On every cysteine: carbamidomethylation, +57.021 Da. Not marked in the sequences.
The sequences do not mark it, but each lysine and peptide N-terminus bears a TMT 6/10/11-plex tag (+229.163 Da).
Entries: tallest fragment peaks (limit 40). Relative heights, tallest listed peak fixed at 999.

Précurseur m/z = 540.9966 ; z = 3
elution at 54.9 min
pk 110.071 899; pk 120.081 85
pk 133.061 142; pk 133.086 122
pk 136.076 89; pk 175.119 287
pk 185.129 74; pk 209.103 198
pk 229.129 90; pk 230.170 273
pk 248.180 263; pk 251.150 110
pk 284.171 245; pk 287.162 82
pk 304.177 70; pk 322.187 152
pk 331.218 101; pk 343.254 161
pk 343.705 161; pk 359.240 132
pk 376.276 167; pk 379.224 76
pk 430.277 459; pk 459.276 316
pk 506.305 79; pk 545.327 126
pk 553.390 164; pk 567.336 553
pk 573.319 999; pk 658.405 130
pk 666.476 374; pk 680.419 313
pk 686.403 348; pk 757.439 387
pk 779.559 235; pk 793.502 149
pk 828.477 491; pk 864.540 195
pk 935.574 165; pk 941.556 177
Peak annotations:
* 175.119 = y1 +R
* 359.240 = y3 +IA
* 430.277 = y4 +A
* 567.336 = y5 +H
* 284.171 = y5++
* 680.419 = y6 +L
* 793.502 = y7 +L
* 864.540 = y8 +A
* 935.574 = y9 +A
* 331.218 = b1 +T
* 459.276 = b2 +Q
* 573.319 = b3 +N
* 686.403 = b4 +L
* 757.439 = b5 +A
* 828.477 = b6 +A
* 941.556 = b7 +L
* 229.129 = y2-NH3
* 545.327 = a3
* 658.405 = a4
* 185.129 = internal-LA
* 209.103 = internal-HA
* 251.150 = internal-LH
* 322.187 = internal-LHA
* 110.071 = immonium H
* 230.170 = tag ion
Best candidate: TQNLAALLHAIAR 99%
Modifications: only the fixed ones
Chemical formula: C69[13C]4H126N21[15N]O19
Calculated mass: 1619.9674 Da
Intensity explained: 76%
Organism: Homo sapiens
Observed mass: 1619.968 Da
Residues the ladder does not order: I11-A12

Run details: The specimen is from Homo sapiens. Sample conditions: run type: fraction series; material: synovial tissue; mixed groups: rheumatoid arthritis pools and osteoarthritis pools; extract: high pH reversed-phase peptide fraction. Protein digestion was performed with trypsin. The fragmentation method was HCD, and the measurements were made on Q Exactive.